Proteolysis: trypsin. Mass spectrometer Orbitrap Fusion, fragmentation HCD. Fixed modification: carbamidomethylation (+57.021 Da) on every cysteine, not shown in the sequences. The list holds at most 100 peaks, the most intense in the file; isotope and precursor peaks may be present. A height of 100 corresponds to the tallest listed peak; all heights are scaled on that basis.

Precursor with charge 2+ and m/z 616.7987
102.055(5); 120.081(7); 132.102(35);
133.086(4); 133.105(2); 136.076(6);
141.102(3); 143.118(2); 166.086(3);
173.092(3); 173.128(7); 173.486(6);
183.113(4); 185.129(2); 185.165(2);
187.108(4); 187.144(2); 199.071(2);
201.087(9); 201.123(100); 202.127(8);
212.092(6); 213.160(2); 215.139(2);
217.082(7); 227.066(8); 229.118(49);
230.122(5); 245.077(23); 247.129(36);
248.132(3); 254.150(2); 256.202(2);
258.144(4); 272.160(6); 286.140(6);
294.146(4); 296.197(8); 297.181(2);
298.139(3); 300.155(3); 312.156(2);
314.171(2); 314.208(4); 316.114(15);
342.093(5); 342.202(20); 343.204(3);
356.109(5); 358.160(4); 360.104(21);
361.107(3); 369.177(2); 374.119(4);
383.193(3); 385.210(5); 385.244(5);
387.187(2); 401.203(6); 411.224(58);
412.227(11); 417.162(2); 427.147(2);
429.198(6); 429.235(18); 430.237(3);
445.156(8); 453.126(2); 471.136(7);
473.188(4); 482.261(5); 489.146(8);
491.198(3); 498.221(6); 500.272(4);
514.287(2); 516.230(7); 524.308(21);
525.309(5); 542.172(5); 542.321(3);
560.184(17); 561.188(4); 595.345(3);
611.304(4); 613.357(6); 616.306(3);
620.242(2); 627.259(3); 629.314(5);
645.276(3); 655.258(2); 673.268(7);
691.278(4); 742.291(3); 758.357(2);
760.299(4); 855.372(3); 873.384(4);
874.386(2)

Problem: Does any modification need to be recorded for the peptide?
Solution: None to report.

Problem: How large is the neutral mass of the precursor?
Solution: Applying (m/z − 1.00728) × 2 yields 1231.583 Da.

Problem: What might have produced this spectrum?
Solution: DIISIAEDEDL 99%

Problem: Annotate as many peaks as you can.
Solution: 102.06 is immonium E | 132.10 is y1 | 133.11 is y1 M+1 | 173.09 is AE-CO internal | 185.13 is IA internal | 201.09 is AE internal | 201.12 is a2 | 202.13 is a2 M+1 | 217.08 is ED-CO internal | 227.07 is ED-H2O internal | 229.12 is b2 | 230.12 is b2 M+1 | 245.08 is ED internal | 247.13 is y2 | 248.13 is y2 M+1 | 254.15 is SIA-H2O internal | 272.16 is SIA internal | 314.17 is IAE internal | 314.21 is a3 | 316.11 is AED internal | 342.09 is DED-H2O internal | 342.20 is b3 | 343.20 is b3 M+1 | 356.11 is EDE-H2O internal | 358.16 is y3-H2O | 360.10 is DED internal | 361.11 is DED internal M+1 | 374.12 is EDE internal | 385.24 is ISIA internal | 401.20 is SIAE internal | 411.22 is b4-H2O | 412.23 is b4-H2O M+1 | 429.20 is IAED internal | 429.24 is b4 | 430.24 is b4 M+1 | 445.16 is AEDE internal | 473.19 is y4-H2O | 489.15 is EDED internal | 491.20 is y4 | 524.31 is b5-H2O | 525.31 is b5-H2O M+1 | 542.32 is b5 | 595.35 is b6-H2O | 613.36 is b6 | 620.24 is y5 | 673.27 is y6-H2O | 691.28 is y6 | 873.38 is y8-H2O | 874.39 is y8-H2O M+1